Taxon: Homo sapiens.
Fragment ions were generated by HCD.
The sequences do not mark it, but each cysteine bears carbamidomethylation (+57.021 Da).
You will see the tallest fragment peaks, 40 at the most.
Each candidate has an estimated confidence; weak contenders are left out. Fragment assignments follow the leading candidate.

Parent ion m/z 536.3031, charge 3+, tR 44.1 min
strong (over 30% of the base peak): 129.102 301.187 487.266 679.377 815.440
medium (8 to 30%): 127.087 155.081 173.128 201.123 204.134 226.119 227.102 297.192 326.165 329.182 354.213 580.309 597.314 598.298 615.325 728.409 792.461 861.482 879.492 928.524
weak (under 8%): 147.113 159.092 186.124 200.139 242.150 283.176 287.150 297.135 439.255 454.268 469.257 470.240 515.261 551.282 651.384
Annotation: 127.087 a2; 129.102 y1-H2O; 147.113 y1; 155.081 b2; 159.092 Imm-W; 173.128 internal LS-CO; 186.124 y2-H2O; 200.139 internal AK; 201.123 internal LS; 204.134 y2; 226.119 b3; 227.102 internal PE; 242.150 internal IQ; 283.176 y3-H2O; 297.192 internal PAK; 301.187 y3; 329.182 internal SIQ; 354.213 b4; 439.255 internal PEVL; 454.268 internal KPEV; 469.257 y4-H2O; 470.240 y4-NH3; 487.266 y4; 515.261 internal SIQW; 580.309 b6; 598.298 y5-NH3; 615.325 y5; 651.384 a7; 679.377 b7; 728.409 y6; 792.461 b8; 815.440 y7; 861.482 b9-H2O; 879.492 b9; 928.524 y8
First choice: GPAKPEVLSIQWPGK
Reliability: 99%
Modified residues: none; Formula: C75H119N19O20; Calculated mass: 1605.8879 Da; Precursor mass error: -0.3 ppm; Intensity explained: 94%; Cleavages seen: 12 of 14; Neutral mass: 1605.887 Da; Order not shown by the fragments: G1-P2, P5-E6